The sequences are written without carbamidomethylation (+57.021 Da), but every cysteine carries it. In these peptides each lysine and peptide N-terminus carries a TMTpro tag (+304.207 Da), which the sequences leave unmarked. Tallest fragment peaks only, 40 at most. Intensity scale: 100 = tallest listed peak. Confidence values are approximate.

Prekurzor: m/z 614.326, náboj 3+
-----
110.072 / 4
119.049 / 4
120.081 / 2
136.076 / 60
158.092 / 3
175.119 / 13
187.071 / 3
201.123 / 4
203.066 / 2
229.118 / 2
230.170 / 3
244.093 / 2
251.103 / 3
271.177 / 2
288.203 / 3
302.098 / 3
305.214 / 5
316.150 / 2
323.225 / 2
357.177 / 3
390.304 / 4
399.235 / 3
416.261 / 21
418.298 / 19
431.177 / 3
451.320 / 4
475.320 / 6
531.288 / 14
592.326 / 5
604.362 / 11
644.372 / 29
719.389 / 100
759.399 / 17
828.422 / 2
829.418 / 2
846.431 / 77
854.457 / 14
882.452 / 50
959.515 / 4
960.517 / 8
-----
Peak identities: 136.076 Imm-Y; 158.092 y1-NH3; 175.119 y1; 187.071 internal-GE; 201.123 internal-IS; 203.066 internal-SD; 229.118 internal-DL; 244.093 internal-DQ; 271.177 y2-NH3; 288.203 y2; 302.098 internal-GED; 305.214 whole tag; 316.150 internal-ISD; 357.177 internal-LDQ; 390.304 a1; 399.235 y3-NH3; 416.261 y3; 418.298 b1; 431.177 internal-SDLD; 475.320 b2; 531.288 y4; 604.362 b3; 644.372 y5; 719.389 b4; 759.399 y6; 828.422 y7-H2O; 829.418 y7-H2O iso1; 846.431 y7; 854.457 a5; 882.452 b5; 959.515 y8
Best match: IGEDYISDLDQLR (prob. 0.99)
Calculated monoisotopic mass: 1839.9539 Da
Share of listed intensity explained: 93%
Bond coverage: 12 of 12
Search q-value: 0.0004
Taxon: Python bivittatus
Measured neutral mass: 1839.956 Da

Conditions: Species: Python bivittatus. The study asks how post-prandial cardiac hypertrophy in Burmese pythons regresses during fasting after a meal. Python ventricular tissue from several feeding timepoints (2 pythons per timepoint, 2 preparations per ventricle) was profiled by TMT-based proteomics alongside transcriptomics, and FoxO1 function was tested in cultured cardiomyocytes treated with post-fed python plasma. Recorded for this sample: material: heart ventricle tissue; mixed: pooled feeding timepoints (TMT multiplex). Proteins were proteolysed with trypsin. Mass spectrometer used: Q Exactive HF-X. Charge deconvolution was applied to those fragments whose charge was readable.